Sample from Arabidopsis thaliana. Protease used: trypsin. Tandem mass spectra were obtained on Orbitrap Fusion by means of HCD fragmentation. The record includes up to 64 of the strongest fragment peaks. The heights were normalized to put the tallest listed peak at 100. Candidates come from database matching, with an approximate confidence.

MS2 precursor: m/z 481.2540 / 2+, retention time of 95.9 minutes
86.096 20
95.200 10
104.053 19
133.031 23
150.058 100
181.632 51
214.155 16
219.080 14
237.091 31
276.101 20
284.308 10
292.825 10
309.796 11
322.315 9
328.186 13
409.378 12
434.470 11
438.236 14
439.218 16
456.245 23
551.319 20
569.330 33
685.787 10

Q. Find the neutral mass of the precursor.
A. 960.493 Da, obtained as 2 × (m/z − 1.00728).

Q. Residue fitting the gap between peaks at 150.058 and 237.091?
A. The separation is 87.033, consistent with serine (S) at residue mass 87.032.

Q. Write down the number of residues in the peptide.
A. 9 amino acid residues.

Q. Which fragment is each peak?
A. 150.058 = y1 +M, 237.091 = y2 +S, 456.245 = b4, 569.330 = b5 +I, 219.080 = y2-H2O, 276.101 = y3-H2O, 438.236 = b4-H2O, 439.218 = b4-NH3, 551.319 = b5-H2O, 214.155 = a2, 328.186 = LVD internal, 86.096 = imm(L/I), 104.053 = imm(M)

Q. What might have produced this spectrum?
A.
* QLVDIVGSM (0.99)

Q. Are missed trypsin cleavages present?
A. None present.

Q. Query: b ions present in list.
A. b4 and b5.